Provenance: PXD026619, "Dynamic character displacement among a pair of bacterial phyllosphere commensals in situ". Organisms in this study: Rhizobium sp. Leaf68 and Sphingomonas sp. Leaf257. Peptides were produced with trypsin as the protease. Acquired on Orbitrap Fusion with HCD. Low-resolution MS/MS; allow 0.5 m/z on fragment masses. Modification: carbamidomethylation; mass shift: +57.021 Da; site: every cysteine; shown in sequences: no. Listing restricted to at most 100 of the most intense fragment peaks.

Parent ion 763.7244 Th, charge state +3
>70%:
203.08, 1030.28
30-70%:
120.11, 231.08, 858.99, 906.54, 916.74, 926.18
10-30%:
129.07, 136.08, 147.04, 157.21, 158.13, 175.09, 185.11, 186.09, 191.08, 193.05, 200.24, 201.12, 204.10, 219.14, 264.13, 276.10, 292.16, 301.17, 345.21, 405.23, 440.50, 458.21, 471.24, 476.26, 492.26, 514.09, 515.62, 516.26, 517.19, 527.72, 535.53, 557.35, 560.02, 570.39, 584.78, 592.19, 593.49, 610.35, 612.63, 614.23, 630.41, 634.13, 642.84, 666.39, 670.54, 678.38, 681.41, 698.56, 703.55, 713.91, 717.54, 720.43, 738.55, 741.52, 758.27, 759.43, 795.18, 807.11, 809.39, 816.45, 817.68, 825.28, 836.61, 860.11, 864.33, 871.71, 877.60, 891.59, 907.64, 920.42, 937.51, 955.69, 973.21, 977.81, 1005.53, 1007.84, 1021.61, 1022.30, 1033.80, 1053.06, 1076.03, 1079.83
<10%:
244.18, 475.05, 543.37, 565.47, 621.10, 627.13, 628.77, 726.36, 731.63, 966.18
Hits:
#1 MVNLDQNRVDVVFEISEGPK	0.99
Modified residues: none
Monoisotopic mass: 2288.1471 Da
Backbone bonds with an ion: 14 of 19
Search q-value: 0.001
From protein: Outer membrane protein assembly factor BamA (bamA, A0ABU5LVK4)
What each peak is: immonium F 120.11 | a2+ 203.08 | b2+ 231.08 | y2+ 244.18 | y3+ 301.17 | b3+ 345.21 | b4+ 458.21 | b10++ 593.49 | y11++ 610.35 | y6+ 630.41 | b11++ 642.84 | y7+ 759.43 | y14++ 795.18 | y15++ 858.99 | y8+ 906.54 | y8+ isotope 907.64 | y16++ 916.74 | y17++ 973.21 | y9+ 1005.53 | y18++ 1030.28 | y19++ 1079.83